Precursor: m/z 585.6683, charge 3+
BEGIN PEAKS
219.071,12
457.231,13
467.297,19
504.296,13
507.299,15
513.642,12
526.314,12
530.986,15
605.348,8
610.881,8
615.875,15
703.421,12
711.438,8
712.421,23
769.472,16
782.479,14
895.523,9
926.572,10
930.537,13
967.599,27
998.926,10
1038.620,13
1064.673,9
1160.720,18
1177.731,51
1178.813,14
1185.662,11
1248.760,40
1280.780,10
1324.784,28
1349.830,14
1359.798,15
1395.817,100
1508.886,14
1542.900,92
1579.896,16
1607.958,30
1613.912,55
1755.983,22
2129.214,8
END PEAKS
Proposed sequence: [Acetyl]-VAFPIAGKSPKVVSLAE [25%]
Assigned peaks: 1185.662 y12 | 1395.817 y14 +PI | 1542.900 y15 +F | 1613.912 y16 +A | 712.421 b14++ | 1607.958 b16 +LA | 1280.780 y13-H2O | 703.421 b14-H2O++ | 467.297 int PIAGK

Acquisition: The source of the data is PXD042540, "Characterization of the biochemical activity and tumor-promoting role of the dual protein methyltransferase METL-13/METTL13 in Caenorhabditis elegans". The sample analysed here came from Caenorhabditis elegans. Mixed-stage worm extracts; EEF-1A enriched on strong cation exchange spin columns, gel band (~50 kDa) excised, in-gel chymotrypsin or Glu-C digestion, C18 desalting; nanoLC-MS/MS on Q Exactive or timsTOF Pro. The peptides come from proteins digested with Glu-C.